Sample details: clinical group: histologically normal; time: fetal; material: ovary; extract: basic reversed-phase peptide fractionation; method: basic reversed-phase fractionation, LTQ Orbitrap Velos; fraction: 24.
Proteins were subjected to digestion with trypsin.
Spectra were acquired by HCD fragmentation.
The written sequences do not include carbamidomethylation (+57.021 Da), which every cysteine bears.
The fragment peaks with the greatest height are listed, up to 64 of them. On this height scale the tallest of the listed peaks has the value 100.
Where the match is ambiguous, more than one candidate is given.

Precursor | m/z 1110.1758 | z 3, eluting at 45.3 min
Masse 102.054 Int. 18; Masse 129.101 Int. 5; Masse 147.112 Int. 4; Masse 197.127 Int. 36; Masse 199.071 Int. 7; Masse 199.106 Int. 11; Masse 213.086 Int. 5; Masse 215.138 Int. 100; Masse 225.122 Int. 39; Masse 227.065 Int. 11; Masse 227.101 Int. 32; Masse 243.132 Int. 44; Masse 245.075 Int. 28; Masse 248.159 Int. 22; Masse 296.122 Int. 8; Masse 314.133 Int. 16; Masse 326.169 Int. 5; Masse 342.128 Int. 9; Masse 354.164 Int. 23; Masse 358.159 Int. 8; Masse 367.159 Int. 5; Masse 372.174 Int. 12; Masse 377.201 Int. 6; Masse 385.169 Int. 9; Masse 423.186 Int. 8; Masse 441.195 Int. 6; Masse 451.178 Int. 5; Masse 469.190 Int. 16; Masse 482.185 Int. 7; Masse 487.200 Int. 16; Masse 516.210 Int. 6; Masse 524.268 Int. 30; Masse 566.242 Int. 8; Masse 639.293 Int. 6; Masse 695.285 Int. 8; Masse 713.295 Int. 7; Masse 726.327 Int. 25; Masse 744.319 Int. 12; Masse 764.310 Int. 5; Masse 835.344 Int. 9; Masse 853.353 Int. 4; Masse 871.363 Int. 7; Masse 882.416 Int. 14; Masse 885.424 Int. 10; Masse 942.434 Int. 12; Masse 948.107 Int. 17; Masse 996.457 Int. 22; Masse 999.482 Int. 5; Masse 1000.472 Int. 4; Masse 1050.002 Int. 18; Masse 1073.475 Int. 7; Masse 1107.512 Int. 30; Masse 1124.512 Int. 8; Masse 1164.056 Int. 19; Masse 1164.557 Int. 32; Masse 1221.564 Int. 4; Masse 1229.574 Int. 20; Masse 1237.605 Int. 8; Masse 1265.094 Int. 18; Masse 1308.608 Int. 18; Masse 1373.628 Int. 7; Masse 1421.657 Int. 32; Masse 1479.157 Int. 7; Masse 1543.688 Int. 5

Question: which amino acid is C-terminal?
Lysine [K].

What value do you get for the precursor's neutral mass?
3327.506 Da, calculated as (m/z − 1.00728) × 3.

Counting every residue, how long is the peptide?
30 residues in total.

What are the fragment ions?
- y1, 147.112
- y2, 248.159
- y3, 377.201
- y4, 524.268
- y5, 639.293
- y6, 726.327
- y8, 882.416
- y9, 996.457
- y10, 1124.512
- y11, 1237.605
- y16^2, 885.424
- y18^2, 999.482
- y19^2, 1050.002
- y20^2, 1107.512
- y21^2, 1164.056
- y22^2, 1229.574
- y23^2, 1265.094
- y24^2, 1308.608
- y26^2, 1421.657
- y27^2, 1479.157
- y28^2, 1543.688
- b2, 243.132
- b3, 372.174
- b4, 487.200
- b6, 713.295
- b8, 871.363
- y1-H2O, 129.101
- b2-H2O, 225.122
- b3-H2O, 354.164
- b4-H2O, 469.190
- b5-H2O, 566.242
- b6-H2O, 695.285
- b8-H2O, 853.353
- a1, 102.054
- a2, 215.138
- int(PE-CO), 199.106
- int(DP), 213.086
- int(ED-H2O), 227.065
- int(PE), 227.101
- int(ED), 245.075
- int(PES-H2O), 296.122
- int(PES), 314.133
- int(EDP), 342.128
- int(LED), 358.159
- int(PESA), 385.169
- int(PESAM), 516.210
- y21^2 M+1, 1164.557

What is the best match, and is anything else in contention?
ELEDPESAMLDTLDRTGSMLQNGVSDFETK
Reliability: 99%

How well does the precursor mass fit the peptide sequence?
The mass error is -2.0 ppm, as the calculated m/z is 1110.1780.